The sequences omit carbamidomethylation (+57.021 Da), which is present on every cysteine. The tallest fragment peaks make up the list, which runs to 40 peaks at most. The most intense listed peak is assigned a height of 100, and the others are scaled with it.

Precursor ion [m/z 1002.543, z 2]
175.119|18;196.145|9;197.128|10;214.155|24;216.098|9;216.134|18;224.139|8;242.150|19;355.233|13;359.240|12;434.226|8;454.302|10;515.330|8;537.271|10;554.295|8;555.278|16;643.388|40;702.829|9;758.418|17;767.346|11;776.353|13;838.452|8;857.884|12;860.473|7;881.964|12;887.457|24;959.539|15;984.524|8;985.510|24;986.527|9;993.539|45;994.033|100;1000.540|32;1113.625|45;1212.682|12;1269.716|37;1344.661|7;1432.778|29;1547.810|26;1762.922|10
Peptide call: QISKDYGVLLEDQGVALR
Reliability: 0.99
Elemental formula: C88H146N24O29 | Share of listed intensity explained: 76% | Cleavages seen: 13 of 17
Ions assigned: 994.033 parent-NH3 2+ | 993.539 parent-H2O 2+ | 1113.625 y10 | 643.388 y6 | 1269.716 y12 | 1000.540 y9 | 1432.778 y13 | 1547.810 y14 | 214.155 a2 | 887.457 y8 | 242.150 b2 | 175.119 y1 | 216.134 int SK | 758.418 y7 | 555.278 b5-NH3 | 359.240 y3 | 881.964 y16 2+ | 1762.922 y16 | 986.527 b9-H2O | 838.452 y15 2+ | 515.330 y5 | 224.139 b2-H2O | 554.295 b5-H2O | 1344.661 b12-NH3

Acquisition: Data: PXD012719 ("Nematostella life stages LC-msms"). organism=Nematostella vectensis. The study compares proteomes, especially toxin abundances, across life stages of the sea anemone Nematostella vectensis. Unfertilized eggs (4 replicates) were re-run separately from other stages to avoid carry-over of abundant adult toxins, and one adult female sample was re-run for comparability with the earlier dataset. The protease used was trypsin. The fragmentation method was HCD, and the measurements were made on Q Exactive.